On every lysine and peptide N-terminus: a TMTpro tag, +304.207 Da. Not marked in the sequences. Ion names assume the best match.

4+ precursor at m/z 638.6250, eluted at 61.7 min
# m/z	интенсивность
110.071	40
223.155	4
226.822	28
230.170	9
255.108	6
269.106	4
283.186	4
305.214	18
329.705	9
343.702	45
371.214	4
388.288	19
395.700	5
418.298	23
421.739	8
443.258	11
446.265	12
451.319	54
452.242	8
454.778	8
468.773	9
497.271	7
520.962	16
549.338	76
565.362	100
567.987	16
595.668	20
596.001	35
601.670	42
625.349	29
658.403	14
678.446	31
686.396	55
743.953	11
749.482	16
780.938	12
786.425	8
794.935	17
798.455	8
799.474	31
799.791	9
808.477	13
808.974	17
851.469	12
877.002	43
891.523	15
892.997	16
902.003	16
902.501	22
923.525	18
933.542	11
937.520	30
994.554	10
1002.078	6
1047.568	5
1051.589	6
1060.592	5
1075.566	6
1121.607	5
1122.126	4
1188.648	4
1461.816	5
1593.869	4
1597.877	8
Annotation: {"565.362": "y2", "549.338": "b2", "686.396": "b3", "451.319": "y1", "343.702": "b3++", "877.002": "y13++", "601.670": "b13+++", "110.071": "Imm-H", "799.474": "b4", "678.446": "y3", "937.520": "b14++", "625.349": "b14+++", "418.298": "b1", "902.501": "b13++ isotope", "305.214": "whole tag", "794.935": "b11++", "808.974": "y12++ isotope", "749.482": "y4", "902.003": "b13++", "567.987": "b12+++", "892.997": "b13-H2O++", "658.403": "a3", "808.477": "y12++", "933.542": "y14++", "743.953": "y11++", "468.773": "b5++", "786.425": "b11-NH3++", "497.271": "b10+++", "1002.078": "y15++", "1047.568": "b6-H2O", "283.186": "y2++", "269.106": "int MH"}
Peptide call: LMHIHENRPGVLTALNK (confidence 99%)
Chemical formula: C101[13C]14H193N29[15N]4O29S
Measured neutral mass: 2550.471 Da
Order taken from the database: N7-G10

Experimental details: Digestion was done with trypsin. Acquisition was done on Orbitrap Fusion Lumos.